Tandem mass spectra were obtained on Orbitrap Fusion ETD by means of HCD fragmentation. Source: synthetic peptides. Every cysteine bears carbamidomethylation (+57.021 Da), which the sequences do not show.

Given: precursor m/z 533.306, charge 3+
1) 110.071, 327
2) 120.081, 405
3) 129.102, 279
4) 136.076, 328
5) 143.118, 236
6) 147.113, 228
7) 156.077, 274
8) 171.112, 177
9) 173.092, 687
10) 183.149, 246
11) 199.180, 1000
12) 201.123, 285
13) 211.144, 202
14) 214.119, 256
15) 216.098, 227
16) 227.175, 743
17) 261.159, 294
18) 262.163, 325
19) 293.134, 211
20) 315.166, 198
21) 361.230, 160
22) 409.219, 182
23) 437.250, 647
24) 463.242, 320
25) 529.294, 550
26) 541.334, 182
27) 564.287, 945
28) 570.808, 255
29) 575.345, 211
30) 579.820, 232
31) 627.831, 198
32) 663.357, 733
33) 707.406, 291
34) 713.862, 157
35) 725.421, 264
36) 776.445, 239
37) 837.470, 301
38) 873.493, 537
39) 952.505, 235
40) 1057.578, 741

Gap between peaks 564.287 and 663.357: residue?
Peak-to-peak difference 99.070; matches valine (V), residue mass 99.068.

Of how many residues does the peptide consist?
Peptide length = 15 residues.

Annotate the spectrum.
110.071 → H immonium
143.118 → int(GL-CO)
156.077 → y1
171.112 → int(GL)
183.149 → int(PL-CO)
199.180 → a2
201.123 → int(VT)
211.144 → int(PL)
214.119 → int(VN)
216.098 → int(NT)
227.175 → b2
293.134 → y2
315.166 → int(VNT)
409.219 → int(TGLH)
437.250 → y8++
463.242 → y4
529.294 → y10++
541.334 → b5
564.287 → y5
570.808 → y11-H2O++
579.820 → y11++
627.831 → y12-H2O++
663.357 → y6
707.406 → b7-H2O
725.421 → b7
776.445 → y7
873.493 → y8
1057.578 → y10

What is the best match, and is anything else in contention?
{"ILVNTPSPLVTGLHH": "99%"}

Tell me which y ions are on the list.
y1, y2, y4, y5, y6, y7, y8, y10 and y11.

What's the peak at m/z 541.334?
That's b5 at m/z 541.334, in other words the first 5 residues (ILVNT), charge 1+.

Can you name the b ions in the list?
b2, b5 and b7.